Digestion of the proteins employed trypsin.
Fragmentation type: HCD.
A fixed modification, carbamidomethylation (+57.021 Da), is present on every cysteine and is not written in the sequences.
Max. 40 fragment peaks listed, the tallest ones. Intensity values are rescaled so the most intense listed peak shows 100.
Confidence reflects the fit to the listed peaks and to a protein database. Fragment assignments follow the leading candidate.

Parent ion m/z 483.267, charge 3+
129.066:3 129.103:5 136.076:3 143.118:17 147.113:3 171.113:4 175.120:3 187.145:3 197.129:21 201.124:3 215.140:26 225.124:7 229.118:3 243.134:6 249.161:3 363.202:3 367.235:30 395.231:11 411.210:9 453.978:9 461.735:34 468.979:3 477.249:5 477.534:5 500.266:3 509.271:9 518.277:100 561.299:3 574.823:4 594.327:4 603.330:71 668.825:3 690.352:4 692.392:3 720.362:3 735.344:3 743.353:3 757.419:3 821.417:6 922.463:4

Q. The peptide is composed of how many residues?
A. 13 residues long.

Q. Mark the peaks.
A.
y1+ +R	175.12
y3+ +TS	363.20
y4+ +N	477.25
y6+ +N(+0.98)K	720.36
y7+ +T	821.42
y7++	411.21
y8+ +T	922.46
y8++	461.74
y9++ +L	518.28
y10++ +I	574.82
y11++ +G	603.33
b2+ +EI	243.13
y9-H2O++	509.27
y11-H2O++	594.33
b2-H2O+	225.12
b4-H2O+	395.23
a2+	215.14
int IG-CO	143.12
int IG	171.11

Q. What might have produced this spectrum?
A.
1. EIGILTTN(+0.98)KNTSR: very likely
2. EIGILTTNKN(+0.98)TSR: long shot
The fragments leave the site open.

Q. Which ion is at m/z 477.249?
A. The ion y4+ accounts for m/z 477.249: the last 4 residues (NTSR), charge 1+.

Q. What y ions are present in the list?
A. y1, y3, y4, y6, y7, y8, y9, y10 and y11.